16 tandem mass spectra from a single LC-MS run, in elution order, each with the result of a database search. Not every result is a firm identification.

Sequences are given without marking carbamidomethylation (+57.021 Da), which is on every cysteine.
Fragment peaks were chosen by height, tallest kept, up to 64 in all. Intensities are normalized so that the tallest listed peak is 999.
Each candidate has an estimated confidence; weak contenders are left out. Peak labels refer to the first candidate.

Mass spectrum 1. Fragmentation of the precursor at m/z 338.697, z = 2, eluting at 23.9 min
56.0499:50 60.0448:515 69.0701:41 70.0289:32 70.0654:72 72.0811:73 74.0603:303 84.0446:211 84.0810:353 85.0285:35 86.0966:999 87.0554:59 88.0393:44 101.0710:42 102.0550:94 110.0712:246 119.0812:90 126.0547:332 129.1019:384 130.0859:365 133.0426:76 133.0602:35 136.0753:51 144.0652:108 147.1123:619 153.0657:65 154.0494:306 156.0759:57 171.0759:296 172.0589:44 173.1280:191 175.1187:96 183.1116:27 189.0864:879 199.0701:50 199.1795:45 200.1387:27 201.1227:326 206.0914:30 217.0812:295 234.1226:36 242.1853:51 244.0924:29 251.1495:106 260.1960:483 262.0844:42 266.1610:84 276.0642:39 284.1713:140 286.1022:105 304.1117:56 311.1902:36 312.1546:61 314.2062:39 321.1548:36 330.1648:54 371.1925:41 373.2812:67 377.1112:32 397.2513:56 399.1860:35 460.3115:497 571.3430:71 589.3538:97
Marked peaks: -
First choice: no confident match

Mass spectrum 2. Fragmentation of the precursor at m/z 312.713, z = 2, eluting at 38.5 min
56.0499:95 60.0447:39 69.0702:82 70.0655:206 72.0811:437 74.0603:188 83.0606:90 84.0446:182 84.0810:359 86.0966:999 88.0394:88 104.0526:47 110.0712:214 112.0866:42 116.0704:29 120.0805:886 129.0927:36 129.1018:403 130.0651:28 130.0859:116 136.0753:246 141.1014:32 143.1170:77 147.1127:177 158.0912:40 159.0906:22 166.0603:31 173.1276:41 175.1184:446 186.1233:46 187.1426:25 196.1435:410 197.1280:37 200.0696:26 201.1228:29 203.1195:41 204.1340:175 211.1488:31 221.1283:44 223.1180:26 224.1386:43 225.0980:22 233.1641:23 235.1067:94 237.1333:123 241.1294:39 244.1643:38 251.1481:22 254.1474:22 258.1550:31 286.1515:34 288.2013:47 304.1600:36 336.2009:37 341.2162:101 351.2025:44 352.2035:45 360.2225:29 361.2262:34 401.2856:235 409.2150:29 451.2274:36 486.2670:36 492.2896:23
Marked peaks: -
First choice: no confident match

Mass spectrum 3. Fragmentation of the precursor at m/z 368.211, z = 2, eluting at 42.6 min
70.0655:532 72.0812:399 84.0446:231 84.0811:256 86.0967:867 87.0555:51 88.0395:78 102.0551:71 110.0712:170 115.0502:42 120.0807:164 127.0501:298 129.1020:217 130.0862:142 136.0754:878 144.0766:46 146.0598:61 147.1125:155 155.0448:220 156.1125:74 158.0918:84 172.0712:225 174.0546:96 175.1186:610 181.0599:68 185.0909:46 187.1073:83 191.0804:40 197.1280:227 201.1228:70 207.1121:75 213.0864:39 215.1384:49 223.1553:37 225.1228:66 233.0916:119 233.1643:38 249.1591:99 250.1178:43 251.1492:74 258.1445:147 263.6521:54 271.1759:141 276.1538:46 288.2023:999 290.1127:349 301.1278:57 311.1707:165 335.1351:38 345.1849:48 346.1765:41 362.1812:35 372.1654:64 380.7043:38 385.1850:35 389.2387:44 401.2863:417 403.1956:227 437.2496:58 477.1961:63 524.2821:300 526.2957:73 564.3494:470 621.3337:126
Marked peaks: -
First choice: no confident match

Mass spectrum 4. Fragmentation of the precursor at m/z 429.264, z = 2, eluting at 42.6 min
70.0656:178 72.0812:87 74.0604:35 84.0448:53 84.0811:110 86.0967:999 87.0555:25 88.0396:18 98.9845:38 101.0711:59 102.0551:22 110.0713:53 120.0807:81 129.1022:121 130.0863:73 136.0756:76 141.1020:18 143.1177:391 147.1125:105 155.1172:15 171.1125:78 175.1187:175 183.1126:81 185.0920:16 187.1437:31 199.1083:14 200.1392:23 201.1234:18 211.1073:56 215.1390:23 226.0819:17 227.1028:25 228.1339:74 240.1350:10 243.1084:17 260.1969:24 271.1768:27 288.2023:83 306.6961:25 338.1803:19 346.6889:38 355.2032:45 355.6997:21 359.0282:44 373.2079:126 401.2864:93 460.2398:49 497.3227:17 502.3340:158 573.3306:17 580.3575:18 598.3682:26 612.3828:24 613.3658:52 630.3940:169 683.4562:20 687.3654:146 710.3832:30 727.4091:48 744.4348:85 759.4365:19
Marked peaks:
| m/z | ion |
|---|---|
| 175.1187 | y1 |
| 288.2023 | y2 |
| 401.2864 | y3 |
| 502.3340 | y4 |
| 630.3940 | y5 |
| 744.4348 | y6 |
| 228.1339 | b2 |
| 271.1768 | y2-NH3 |
| 612.3828 | y5-H2O |
| 613.3658 | y5-NH3 |
| 306.6961 | y5-H2O++ |
| 727.4091 | y6-NH3 |
| 211.1073 | b2-NH3 |
| 338.1803 | b3-H2O |
| 200.1392 | a2 |
| 187.1437 | int. TI-CO |
| 215.1390 | int. TI |
| 243.1084 | int. NQ |
| 74.0604 | immonium T |
| 84.0448 | immonium Q-NH3 |
| 86.0967 | immonium L/I |
| 87.0555 | immonium N |
| 101.0711 | immonium Q |
First choice: LNQTILR 95%
Chemical formula: C37H68N12O11

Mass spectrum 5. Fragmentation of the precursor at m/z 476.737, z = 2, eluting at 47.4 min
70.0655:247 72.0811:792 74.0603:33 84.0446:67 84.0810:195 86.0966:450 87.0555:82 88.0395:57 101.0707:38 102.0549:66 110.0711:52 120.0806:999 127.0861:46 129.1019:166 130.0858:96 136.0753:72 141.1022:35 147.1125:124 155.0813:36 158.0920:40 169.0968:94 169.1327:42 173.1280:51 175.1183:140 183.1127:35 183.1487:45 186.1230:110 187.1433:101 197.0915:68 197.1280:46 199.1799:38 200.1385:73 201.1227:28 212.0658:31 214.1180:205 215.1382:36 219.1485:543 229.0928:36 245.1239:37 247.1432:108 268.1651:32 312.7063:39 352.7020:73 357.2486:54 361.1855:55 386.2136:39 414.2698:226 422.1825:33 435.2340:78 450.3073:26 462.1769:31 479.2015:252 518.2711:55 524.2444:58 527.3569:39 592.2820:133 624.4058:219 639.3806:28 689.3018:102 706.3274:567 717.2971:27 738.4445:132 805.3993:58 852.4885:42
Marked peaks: -
First choice: unidentified

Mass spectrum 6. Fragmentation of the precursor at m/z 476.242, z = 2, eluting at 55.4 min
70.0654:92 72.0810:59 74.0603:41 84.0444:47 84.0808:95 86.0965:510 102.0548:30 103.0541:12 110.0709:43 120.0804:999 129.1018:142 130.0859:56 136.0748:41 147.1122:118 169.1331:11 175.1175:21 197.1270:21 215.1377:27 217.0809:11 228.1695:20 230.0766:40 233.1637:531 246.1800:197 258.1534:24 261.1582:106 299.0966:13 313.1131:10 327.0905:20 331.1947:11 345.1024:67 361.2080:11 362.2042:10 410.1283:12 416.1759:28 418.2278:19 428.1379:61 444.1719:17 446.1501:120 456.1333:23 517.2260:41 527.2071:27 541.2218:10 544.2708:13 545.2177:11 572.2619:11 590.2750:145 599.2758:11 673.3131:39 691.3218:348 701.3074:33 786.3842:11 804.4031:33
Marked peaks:
| m/z | ion |
|---|---|
| 147.1122 | y1 |
| 261.1582 | y2 |
| 362.2042 | y3 |
| 804.4031 | y7 |
| 590.2750 | b5 |
| 691.3218 | b6 |
| 129.1018 | y1-H2O |
| 130.0859 | y1-NH3 |
| 786.3842 | y7-H2O |
| 572.2619 | b5-H2O |
| 673.3131 | b6-H2O |
| 72.0810 | immonium V |
| 74.0603 | immonium T |
| 84.0444 | immonium E-H2O |
| 84.0808 | immonium K-NH3 |
| 102.0548 | immonium E |
| 120.0804 | immonium F |
First choice: FVVDETNK 25%; else none of these 75%

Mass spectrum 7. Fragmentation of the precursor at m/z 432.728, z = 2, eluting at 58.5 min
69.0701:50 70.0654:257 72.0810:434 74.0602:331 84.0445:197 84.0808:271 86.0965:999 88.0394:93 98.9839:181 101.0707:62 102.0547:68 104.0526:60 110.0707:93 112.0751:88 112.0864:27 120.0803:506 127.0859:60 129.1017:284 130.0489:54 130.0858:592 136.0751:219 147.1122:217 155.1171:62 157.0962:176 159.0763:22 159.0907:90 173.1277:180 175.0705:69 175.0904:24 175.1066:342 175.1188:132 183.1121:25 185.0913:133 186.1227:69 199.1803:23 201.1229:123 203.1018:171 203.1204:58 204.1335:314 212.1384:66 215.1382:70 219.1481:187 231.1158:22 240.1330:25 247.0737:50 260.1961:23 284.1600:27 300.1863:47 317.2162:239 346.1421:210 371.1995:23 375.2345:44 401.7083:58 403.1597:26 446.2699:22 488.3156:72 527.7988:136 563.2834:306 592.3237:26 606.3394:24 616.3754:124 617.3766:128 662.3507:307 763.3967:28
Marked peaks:
| m/z | ion |
|---|---|
| 147.1122 | y1 |
| 204.1335 | y2 |
| 317.2162 | y3 |
| 563.2834 | y5 |
| 662.3507 | y6 |
| 763.3967 | y7 |
| 203.1018 | b2 |
| 129.1017 | y1-H2O |
| 130.0858 | y1-NH3 |
| 186.1227 | y2-H2O |
| 185.0913 | b2-H2O |
| 284.1600 | b3-H2O |
| 74.0602 | a1 |
| 175.1066 | a2 |
| 173.1277 | int. TV-CO |
| 183.1121 | int. TV-H2O |
| 201.1229 | int. TV |
| 203.1204 | int. VM-CO |
| 231.1158 | int. VM |
| 247.0737 | int. MD |
| 346.1421 | int. VMD |
| 72.0810 | immonium V |
| 84.0808 | immonium K-NH3 |
| 86.0965 | immonium L/I |
| 88.0394 | immonium D |
| 104.0526 | immonium M |
First choice: TTVMDLGK 95%
Chemical formula: C36H65N9O13S; Protein's organism: Mytilus edulis

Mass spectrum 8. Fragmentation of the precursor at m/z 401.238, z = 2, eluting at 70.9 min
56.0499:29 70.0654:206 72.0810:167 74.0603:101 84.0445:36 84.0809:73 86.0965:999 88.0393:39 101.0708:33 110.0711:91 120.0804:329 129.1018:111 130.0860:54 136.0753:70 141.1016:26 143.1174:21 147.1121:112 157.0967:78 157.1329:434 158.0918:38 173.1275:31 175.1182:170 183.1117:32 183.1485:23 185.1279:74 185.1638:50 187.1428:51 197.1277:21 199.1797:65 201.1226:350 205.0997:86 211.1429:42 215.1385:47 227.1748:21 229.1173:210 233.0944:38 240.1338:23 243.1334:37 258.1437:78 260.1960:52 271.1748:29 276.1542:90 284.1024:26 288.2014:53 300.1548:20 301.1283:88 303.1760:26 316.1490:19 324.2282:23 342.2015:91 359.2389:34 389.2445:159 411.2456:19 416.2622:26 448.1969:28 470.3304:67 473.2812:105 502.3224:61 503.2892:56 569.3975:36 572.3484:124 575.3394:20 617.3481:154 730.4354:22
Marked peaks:
| m/z | ion |
|---|---|
| 147.1121 | y1 |
| 276.1542 | y2 |
| 502.3224 | y4 |
| 617.3481 | y5 |
| 730.4354 | y6 |
| 185.1279 | b2 |
| 300.1548 | b3 |
| 129.1018 | y1-H2O |
| 130.0860 | y1-NH3 |
| 258.1437 | y2-H2O |
| 157.1329 | a2 |
| 342.2015 | int. LDL |
| 84.0445 | immonium E-H2O |
| 84.0809 | immonium K-NH3 |
| 86.0965 | immonium L/I |
| 88.0393 | immonium D |
First choice: ALDLLEK 95%
Chemical formula: C36H64N8O12

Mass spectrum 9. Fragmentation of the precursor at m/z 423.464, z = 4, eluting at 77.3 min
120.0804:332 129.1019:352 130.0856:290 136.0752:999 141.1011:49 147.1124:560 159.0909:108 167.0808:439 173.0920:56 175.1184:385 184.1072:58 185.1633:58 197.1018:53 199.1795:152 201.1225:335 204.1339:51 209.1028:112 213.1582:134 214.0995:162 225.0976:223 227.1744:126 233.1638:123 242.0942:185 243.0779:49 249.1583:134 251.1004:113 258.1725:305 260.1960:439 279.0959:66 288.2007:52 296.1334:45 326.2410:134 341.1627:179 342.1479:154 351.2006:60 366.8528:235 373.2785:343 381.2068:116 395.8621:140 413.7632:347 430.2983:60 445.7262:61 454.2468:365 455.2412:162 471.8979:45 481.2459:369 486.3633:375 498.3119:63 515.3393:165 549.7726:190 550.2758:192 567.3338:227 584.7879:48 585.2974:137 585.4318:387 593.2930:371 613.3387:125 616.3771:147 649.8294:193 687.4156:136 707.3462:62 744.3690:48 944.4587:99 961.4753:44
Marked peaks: -
First choice: no peptide assigned

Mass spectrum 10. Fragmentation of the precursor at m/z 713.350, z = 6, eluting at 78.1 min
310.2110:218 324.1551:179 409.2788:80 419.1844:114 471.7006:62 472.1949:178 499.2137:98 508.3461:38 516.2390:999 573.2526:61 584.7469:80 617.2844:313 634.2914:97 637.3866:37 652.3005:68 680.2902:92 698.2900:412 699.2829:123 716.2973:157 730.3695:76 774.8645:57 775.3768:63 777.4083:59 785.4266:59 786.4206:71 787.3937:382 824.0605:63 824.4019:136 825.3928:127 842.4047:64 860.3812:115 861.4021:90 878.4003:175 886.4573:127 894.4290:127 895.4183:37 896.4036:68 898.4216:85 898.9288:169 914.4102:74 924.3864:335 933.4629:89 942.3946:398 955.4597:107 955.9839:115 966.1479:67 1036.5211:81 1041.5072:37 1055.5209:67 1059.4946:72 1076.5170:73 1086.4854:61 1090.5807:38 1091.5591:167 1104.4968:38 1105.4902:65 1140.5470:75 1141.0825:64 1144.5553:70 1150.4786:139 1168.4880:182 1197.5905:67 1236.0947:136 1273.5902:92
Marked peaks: -
First choice: no confident match

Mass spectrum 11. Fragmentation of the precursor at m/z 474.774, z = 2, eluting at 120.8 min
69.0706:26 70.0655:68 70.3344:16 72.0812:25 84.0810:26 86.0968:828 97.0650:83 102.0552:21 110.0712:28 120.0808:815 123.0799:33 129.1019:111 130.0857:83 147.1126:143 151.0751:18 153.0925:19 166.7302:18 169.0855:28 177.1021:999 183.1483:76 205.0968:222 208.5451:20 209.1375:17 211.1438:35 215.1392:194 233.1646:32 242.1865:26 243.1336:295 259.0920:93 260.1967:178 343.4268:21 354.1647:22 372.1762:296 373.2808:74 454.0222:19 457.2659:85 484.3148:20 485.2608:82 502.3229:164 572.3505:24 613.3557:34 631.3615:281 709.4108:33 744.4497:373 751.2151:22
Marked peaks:
| m/z | ion |
|---|---|
| 147.1126 | y1 |
| 260.1967 | y2 |
| 373.2808 | y3 |
| 502.3229 | y4 |
| 631.3615 | y5 |
| 744.4497 | y6 |
| 205.0968 | b2 |
| 129.1019 | y1-H2O |
| 130.0857 | y1-NH3 |
| 242.1865 | y2-H2O |
| 484.3148 | y4-H2O |
| 613.3557 | y5-H2O |
| 177.1021 | a2 |
| 215.1392 | int. LE-CO |
| 243.1336 | int. LE |
| 259.0920 | int. EE |
| 354.1647 | int. LEE-H2O |
| 372.1762 | int. LEE |
| 485.2608 | int. LEEI |
| 84.0810 | immonium K-NH3 |
| 86.0968 | immonium L/I |
| 102.0552 | immonium E |
| 120.0808 | immonium F |
First choice: GFLEEILK 98%
Chemical formula: C45H73N9O13; Protein's organism: Mytilus edulis

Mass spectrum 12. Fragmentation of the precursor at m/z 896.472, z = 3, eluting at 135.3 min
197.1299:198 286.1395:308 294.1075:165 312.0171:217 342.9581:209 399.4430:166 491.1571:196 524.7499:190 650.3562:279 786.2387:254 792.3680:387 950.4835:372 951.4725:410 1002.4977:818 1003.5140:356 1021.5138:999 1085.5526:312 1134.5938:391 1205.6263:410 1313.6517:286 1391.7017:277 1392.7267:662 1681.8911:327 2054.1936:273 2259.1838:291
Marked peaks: -
First choice: no peptide assigned

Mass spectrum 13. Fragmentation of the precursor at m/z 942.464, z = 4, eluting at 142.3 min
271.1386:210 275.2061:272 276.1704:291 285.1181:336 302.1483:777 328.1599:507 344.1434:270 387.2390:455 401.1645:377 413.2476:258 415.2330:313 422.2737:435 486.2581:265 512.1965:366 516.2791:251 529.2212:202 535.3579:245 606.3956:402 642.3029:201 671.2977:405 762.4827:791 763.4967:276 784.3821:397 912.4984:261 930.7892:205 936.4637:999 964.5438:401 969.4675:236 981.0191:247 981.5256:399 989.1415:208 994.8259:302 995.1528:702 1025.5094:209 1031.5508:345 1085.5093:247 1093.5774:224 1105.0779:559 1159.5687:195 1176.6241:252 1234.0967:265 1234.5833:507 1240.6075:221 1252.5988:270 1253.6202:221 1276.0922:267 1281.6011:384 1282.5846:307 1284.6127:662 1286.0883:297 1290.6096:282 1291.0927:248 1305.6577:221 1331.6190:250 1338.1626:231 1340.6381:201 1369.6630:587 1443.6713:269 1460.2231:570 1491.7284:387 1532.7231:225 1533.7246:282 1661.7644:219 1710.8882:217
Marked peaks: -
First choice: unidentified
Seems to contain ions of: AAQGIDDIPFGITSNTDIFKEYEM[Oxidation]ESDGVALFKK, 4+, precursor 942.21. Ions: b3 271.1386, y2 275.2061, b4 328.1599, y3 422.2737, y4 535.3579, y5 606.3956, b7 671.2977, y7 762.4827, b8 784.3821, y9 964.5438, y12 1369.6630, y13 1532.7231, y14 1661.7644

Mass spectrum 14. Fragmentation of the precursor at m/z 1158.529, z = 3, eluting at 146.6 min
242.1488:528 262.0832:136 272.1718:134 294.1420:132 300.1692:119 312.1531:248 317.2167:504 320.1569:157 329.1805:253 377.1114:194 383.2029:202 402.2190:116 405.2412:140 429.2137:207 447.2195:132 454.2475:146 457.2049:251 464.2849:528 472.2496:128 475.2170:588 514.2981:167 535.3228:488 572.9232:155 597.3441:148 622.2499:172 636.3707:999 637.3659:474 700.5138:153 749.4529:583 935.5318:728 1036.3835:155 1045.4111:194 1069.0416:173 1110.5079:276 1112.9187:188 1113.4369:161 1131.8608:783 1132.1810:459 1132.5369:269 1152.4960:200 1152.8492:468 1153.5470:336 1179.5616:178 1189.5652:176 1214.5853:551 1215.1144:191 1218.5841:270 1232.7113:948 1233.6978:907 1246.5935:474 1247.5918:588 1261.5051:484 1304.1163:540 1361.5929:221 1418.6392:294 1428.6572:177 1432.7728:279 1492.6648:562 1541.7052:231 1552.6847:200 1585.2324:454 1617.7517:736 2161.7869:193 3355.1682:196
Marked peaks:
| m/z | ion |
|---|---|
| 317.2167 | y3 |
| 464.2849 | y4 |
| 535.3228 | y5 |
| 636.3707 | y6 |
| 749.4529 | y7 |
| 935.5318 | y8 |
| 1432.7728 | y13 |
| 242.1488 | b2 |
| 329.1805 | b3 |
| 312.1531 | b3-NH3 |
| 475.2170 | b4-NH3 |
| 622.2499 | b5-NH3 |
| 1112.9187 | b19-NH3++ |
| 1261.5051 | b22-NH3++ |
| 1152.8492 | precursor-NH3+++ |
| 320.1569 | int. TAF |
| 377.1114 | int. M[Oxidation]ND |
| 514.2981 | int. IWLT |
First choice: QLSYM[Oxidation]NDDGSFSM[Oxidation]FRDDEAPSIWLTAFVAK 90%
Chemical formula: C154H225N37O51S2; Protein's organism: Mytilus edulis

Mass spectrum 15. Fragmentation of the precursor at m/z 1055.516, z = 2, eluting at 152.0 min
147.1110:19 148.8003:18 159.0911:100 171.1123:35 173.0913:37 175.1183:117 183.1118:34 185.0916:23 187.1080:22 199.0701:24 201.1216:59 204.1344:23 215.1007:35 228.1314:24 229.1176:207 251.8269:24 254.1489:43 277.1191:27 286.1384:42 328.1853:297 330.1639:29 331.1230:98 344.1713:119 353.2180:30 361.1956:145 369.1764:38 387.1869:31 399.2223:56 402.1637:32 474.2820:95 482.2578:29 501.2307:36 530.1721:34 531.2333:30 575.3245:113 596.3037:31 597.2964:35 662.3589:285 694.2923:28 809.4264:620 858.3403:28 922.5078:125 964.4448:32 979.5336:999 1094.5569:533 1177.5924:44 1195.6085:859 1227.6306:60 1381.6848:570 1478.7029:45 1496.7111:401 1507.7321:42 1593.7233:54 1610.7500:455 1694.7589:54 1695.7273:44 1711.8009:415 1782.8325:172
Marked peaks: -
First choice: unknown

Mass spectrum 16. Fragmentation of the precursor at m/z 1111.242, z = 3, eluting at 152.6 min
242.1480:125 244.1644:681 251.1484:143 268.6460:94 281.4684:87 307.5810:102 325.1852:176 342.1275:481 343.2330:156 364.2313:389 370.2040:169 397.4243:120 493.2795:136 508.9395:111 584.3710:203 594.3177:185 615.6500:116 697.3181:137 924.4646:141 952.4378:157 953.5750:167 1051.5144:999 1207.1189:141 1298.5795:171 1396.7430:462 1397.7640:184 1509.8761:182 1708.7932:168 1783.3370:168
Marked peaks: -
First choice: no peptide assigned

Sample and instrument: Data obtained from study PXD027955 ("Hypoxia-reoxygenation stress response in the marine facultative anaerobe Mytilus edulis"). Origin (species): Mytilus edulis. The peptides come from proteins digested with trypsin. Instrument = Q Exactive.